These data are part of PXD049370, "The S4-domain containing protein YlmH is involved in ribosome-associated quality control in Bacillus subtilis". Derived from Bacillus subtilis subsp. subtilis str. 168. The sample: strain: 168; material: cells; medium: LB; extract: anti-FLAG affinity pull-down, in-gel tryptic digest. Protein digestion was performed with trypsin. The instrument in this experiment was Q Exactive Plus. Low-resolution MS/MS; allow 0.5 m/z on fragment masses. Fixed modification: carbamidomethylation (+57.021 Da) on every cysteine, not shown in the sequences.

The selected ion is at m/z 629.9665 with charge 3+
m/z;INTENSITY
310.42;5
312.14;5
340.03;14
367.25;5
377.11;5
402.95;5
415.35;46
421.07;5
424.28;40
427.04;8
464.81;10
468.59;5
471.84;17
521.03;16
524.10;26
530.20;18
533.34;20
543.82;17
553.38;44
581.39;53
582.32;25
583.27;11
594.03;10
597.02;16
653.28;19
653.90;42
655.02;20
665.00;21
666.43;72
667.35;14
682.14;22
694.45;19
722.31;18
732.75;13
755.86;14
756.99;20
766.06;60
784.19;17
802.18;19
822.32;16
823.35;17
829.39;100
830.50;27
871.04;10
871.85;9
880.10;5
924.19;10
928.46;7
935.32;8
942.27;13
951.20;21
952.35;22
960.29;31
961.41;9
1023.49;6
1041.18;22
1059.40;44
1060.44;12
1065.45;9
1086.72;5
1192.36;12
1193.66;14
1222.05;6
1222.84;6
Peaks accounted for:
- y3, 367.25
- y4, 424.28
- y5, 553.38
- y6, 666.43
- y7, 829.39
- y7^2, 415.35
- y8, 928.46
- y8^2, 464.81
- y10, 1086.72
- y10^2, 543.82
- y12^2, 665.00
- y13^2, 722.31
- y14^2, 766.06
- y15^2, 822.32
- y16^2, 880.10
- b7, 802.18
- b9, 960.29
- b10, 1059.40
- b10^2, 530.20
- b13^2, 732.75
- b3-H2O, 340.03
- b9-H2O^2, 471.84
- y6 iso1, 667.35
- y7 iso1, 830.50
- b9 iso1, 961.41
- b10 iso1, 1060.44
Best match: EDISDLETGVYIEGGYK [confident, 99%]
Mods: none
Bond coverage: 12 of 16
Protein: Uncharacterized RNA pseudouridine synthase YtzG (ytzG, O32068)
Organism: Bacillus subtilis
Observed mass: 1886.878 Da